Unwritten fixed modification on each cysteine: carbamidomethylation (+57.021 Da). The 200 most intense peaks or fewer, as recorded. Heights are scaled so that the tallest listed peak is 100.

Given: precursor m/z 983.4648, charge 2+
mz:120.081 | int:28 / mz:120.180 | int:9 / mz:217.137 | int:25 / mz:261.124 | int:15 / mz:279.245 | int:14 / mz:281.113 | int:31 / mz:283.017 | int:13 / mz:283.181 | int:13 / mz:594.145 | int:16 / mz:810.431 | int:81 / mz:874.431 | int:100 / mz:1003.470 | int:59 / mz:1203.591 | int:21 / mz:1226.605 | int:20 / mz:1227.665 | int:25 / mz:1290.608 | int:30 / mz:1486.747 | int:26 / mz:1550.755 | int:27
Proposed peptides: {"MLGNPYSSLEPGM(ox)GPLMR": 0.45, "MLGNPYSSLEPGMGPLM(ox)R": 0.45}
Precursor neutral mass: 1964.915 Da
Fragment assignments (top candidate): a2 (217.14); internal PY (261.12); y8-CH4SO (810.43); y8 (874.43); y9 (1003.47); y11 (1203.59); y12 (1290.61); y14-CH4SO (1486.75); y14 (1550.76)

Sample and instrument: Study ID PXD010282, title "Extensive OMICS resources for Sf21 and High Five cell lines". Organisms in this study: Spodoptera frugiperda and Trichoplusia ni. The sample: strain: High Five; material: cells; extract: tryptic peptides, high pH reversed-phase prefractionated; method: MaxQuant Andromeda peak list, HCD FTMS. The protease used was trypsin. Processing: isotope clusters collapsed and converted to charge 1; other peaks left as measured.